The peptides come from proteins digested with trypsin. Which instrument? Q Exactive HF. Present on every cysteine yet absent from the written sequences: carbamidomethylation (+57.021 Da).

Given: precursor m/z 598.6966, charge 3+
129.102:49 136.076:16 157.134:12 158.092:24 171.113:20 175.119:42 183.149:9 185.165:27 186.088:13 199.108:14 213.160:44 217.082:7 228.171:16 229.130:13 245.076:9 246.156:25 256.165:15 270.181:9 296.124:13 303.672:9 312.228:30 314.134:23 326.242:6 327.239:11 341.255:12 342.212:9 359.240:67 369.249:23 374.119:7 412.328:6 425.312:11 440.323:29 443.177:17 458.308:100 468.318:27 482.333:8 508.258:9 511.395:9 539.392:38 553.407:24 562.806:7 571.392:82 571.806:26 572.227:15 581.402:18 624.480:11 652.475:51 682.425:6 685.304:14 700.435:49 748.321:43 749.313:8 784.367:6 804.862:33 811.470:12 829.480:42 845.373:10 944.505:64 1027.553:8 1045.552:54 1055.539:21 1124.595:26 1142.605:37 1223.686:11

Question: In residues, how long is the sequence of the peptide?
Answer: Peptide length = 16 residues.

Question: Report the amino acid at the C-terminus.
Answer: R, that is, arginine.

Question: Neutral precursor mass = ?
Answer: 1793.068 Da [(m/z − 1.00728) × 3].

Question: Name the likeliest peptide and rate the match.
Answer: VKVLVIPTDEELVIAR
Posterior probability: 0.99

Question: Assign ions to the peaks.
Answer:
m/z 158.09: y(1)-NH3
m/z 171.11: internal PT-CO
m/z 175.12: y(1)
m/z 185.17: internal VL-CO
m/z 199.11: internal PT
m/z 213.16: internal VL
m/z 217.08: internal TD
m/z 228.17: b(2)
m/z 229.13: y(2)-NH3
m/z 245.08: internal DE
m/z 246.16: y(2)
m/z 296.12: internal PTD-H2O
m/z 312.23: internal VLV
m/z 314.13: internal PTD
m/z 326.24: internal LVI
m/z 327.24: b(3)
m/z 341.26: internal KVL
m/z 342.21: y(3)-NH3
m/z 359.24: y(3)
m/z 374.12: internal DEE
m/z 412.33: a(4)
m/z 425.31: internal VLVI
m/z 440.32: b(4)
m/z 443.18: internal PTDE
m/z 458.31: y(4)
m/z 511.40: a(5)
m/z 539.39: b(5)
m/z 562.81: y(10)-H2O^2
m/z 571.39: y(5)
m/z 571.81: y(10)^2
m/z 624.48: a(6)
m/z 652.48: b(6)
m/z 682.43: y(6)-H2O
m/z 685.30: internal PTDEEL
m/z 700.44: y(6)
m/z 811.47: y(7)-H2O
m/z 829.48: y(7)
m/z 944.51: y(8)
m/z 1045.55: y(9)
m/z 1124.60: y(10)-H2O
m/z 1142.61: y(10)
m/z 1223.69: b(11)

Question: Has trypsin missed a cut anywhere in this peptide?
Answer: 1 (after K2).

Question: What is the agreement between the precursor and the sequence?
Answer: The calculated m/z comes out at 598.6960, for an error of +1.0 ppm.